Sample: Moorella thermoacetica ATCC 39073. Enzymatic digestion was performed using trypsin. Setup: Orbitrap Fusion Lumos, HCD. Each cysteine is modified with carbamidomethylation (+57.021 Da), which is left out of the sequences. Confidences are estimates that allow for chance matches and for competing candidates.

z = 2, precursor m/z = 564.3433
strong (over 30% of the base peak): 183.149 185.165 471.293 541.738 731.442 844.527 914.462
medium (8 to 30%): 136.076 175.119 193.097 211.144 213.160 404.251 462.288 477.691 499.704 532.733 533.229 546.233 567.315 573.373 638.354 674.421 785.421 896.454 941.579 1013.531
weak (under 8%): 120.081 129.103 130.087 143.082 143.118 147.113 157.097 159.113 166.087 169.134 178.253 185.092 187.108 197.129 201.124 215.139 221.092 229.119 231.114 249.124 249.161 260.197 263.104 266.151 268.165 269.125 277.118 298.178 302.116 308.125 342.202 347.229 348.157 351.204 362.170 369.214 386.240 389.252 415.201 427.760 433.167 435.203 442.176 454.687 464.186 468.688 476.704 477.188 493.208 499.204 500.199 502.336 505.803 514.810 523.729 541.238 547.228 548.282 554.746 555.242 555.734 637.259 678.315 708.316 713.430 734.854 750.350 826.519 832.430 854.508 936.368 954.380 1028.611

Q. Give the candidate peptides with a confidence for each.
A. VSPLGTALTIR, probability 99%

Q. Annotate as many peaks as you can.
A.
m/z 159.113: a2
m/z 175.119: y1
m/z 187.108: b2
m/z 266.151: b3-H2O
m/z 268.165: internal PLG
m/z 298.178: internal SPL
m/z 369.214: internal PLGT
m/z 389.252: y3
m/z 462.288: y9-H2O 2+
m/z 471.293: y9 2+
m/z 502.336: y4
m/z 505.803: y10-H2O 2+
m/z 514.810: y10 2+
m/z 573.373: y5
m/z 674.421: y6
m/z 713.430: y7-H2O
m/z 731.442: y7
m/z 826.519: y8-H2O
m/z 844.527: y8
m/z 941.579: y9
m/z 1028.611: y10
Apparently also in the isolation window: IVEFAYGSLK (2+), giving y1 147.113, b2 213.160, y2 260.197, b3 342.202, y3 347.229, y4 404.251, y5 567.315, y6 638.354, y7 785.421, y8 914.462, y9 1013.531